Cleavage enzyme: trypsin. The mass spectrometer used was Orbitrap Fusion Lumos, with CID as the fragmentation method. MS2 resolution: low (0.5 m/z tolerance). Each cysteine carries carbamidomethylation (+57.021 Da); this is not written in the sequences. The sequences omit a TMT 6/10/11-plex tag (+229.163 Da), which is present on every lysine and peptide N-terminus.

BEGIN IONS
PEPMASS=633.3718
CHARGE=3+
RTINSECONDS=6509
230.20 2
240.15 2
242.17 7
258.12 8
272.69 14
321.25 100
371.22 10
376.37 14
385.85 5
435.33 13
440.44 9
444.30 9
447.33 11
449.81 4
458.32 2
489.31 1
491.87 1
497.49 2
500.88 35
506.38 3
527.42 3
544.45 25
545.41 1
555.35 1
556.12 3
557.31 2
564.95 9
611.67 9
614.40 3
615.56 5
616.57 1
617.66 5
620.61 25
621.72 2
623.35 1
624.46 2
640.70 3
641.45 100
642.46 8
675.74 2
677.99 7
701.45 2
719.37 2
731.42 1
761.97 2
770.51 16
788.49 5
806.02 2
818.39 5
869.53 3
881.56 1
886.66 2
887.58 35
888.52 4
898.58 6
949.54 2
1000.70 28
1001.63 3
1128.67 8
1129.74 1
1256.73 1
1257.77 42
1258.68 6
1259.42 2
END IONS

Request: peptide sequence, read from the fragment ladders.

Neutral precursor mass: 1897.094 Da, from m/z 633.3718 at charge 3+.

Take water plus a proton (19.018) as the start and read the y series from the C-terminus:
y1 376.37: +357.35 = K(+229.16)
y2 447.33: +70.96 = A
y3 544.45: +97.12 = P
y4 641.45: +97.00 = P
y5 770.51: +129.06 = E
y6 898.58: +128.07 = Q
Mass difference, last y ion to MH+: 999.52 = a gap that this step does not resolve

b ladder (N-terminus first), start = proton (1.007):
b2 440.44: +439.43 = a gap that could be L/I + P, after taking off the terminal +229.16
b4 614.40: +173.96 = tentatively S + S
b5 701.45: +87.05 = S
b6 788.49: +87.04 = S
b7 887.58: +99.09 = V
b8 1000.70: +113.12 = L/I
b9 1128.67: +127.97 = Q
b10 1257.77: +129.10 = E

These steps get as far as <gap 439.43><gap 173.96>SSVLQEPPAK, leaving the gaps open. L stands for leucine or isoleucine, which have the same mass.

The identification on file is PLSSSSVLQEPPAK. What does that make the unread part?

- [TMT6plex]-PL: calculated 439.300, observed 439.43
- SS: calculated 174.064, observed 173.96
Whole peptide: calculated 1897.093 Da, measured 1897.094.

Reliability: 0.99
Ion assignments: [(641.45, "y4"), (321.25, "y4++"), (1257.77, "b10"), (500.88, "b8++"), (887.58, "b7"), (1000.70, "b8"), (620.61, "b10-H2O++"), (544.45, "y3"), (770.51, "y5"), (272.69, "y3++"), (376.37, "y1"), (435.33, "b7-H2O++"), (447.33, "y2"), (564.95, "b9++"), (444.30, "b7++"), (440.44, "b2"), (1128.67, "b9"), (642.46, "y4 13C"), (1258.68, "b10 13C"), (898.58, "y6"), (385.85, "y5++"), (788.49, "b6"), (888.52, "b7 13C"), (449.81, "y6++"), (869.53, "b7-H2O"), (506.38, "y7++"), (1001.63, "b8 13C"), (614.40, "b4"), (701.45, "b5"), (761.97, "b13++"), (1129.74, "b9 13C"), (545.41, "y3 13C")]